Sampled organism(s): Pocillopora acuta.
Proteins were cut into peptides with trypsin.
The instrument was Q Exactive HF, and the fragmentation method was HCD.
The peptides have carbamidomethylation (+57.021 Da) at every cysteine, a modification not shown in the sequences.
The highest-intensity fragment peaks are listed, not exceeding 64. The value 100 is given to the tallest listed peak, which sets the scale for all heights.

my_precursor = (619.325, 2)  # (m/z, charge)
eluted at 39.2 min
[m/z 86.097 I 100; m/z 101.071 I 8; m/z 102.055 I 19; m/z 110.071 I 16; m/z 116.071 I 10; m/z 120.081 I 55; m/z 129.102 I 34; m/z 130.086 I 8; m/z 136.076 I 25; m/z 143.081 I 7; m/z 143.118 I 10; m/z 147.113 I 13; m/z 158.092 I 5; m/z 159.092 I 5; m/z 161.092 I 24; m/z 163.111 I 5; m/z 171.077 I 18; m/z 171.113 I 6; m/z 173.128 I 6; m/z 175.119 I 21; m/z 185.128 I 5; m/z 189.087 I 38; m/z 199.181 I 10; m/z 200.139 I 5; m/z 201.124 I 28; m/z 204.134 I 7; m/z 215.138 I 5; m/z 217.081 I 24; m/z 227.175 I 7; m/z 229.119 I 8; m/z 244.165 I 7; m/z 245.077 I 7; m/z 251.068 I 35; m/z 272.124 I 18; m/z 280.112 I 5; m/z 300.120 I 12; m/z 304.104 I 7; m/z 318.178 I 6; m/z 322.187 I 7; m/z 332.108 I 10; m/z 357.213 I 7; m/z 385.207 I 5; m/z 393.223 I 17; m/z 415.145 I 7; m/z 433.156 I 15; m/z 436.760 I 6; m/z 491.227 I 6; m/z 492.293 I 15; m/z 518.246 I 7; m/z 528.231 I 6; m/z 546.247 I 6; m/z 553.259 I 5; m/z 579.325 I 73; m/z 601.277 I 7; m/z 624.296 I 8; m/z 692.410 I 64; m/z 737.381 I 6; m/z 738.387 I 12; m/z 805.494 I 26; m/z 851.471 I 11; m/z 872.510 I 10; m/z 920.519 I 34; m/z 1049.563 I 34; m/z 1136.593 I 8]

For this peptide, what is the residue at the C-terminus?
Arginine (R).

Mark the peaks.
86.097 immonium L/I, 579.325 y5, 692.410 y6, 120.081 immonium F, 189.087 b2, 920.519 y8, 1049.563 y9, 201.124 int. LS, 805.494 y7, 217.081 int. SE, 161.092 a2, 175.119 y1, 102.055 immonium E, 171.077 b2-18, 393.223 y3, 492.293 y4, 433.156 b4, 300.120 b3-18, 199.181 int. LL-28, 143.118 int. VA-28, 332.108 int. SED, 229.119 int. DL, 1136.593 y10, 227.175 int. LL, 245.077 int. ED, 415.145 b4-18, 322.187 y2, 528.231 b5-18, 173.128 int. LS-28, 171.113 int. VA, 158.092 y1-17

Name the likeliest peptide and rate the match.
TSEDLLSVAFR (confidence 99%)